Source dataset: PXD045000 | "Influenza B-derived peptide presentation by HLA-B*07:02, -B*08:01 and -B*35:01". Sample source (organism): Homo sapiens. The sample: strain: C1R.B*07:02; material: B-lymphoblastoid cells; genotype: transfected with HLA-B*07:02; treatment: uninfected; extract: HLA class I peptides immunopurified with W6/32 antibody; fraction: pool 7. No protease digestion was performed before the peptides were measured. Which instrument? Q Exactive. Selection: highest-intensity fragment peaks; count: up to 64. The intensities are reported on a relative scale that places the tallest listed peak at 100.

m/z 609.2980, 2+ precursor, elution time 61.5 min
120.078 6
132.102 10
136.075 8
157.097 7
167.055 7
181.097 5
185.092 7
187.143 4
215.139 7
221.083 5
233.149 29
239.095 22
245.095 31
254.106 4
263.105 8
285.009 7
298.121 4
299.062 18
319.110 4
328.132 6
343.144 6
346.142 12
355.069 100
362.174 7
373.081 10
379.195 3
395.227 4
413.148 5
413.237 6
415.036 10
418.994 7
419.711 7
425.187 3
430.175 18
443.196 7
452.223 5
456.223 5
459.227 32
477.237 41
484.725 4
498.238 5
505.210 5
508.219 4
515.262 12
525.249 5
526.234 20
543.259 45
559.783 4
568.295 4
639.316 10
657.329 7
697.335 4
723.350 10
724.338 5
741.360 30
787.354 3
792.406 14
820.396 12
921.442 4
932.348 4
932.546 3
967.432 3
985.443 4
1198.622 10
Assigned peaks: 132.10 = y1 +L, 233.15 = y2 +T, 477.24 = y4 +PM[+15.9949], 185.09 = b2 +SP, 430.18 = b4 +MN, 543.26 = b5 +L, 741.36 = b7 +PT, 985.44 = b9 +PM[+15.9949], 215.14 = y2-H2O, 362.17 = y3-H2O, 413.24 = y4-CH4SO, 459.23 = y4-H2O, 657.33 = y6-H2O, 298.12 = b3-H2O, 413.15 = b4-NH3, 525.25 = b5-H2O, 526.23 = b5-NH3, 723.35 = b7-H2O, 724.34 = b7-NH3, 820.40 = b8-H2O, 921.44 = b9-CH4SO, 967.43 = b9-H2O, 157.10 = a2, 515.26 = a5, 245.10 = internal PM[+15.9949], 328.13 = internal TPM[+15.9949]-H2O, 343.14 = internal PMN, 346.14 = internal TPM[+15.9949], 443.20 = internal PTPM[+15.9949]
Matches:
1. SPMNLPTPM[+15.9949]TL	0.99
Theoretical neutral mass: 1216.5832 Da
Bond coverage: 6 of 10
From protein: Vascular endothelial zinc finger 1 (VEZF1, Q14119)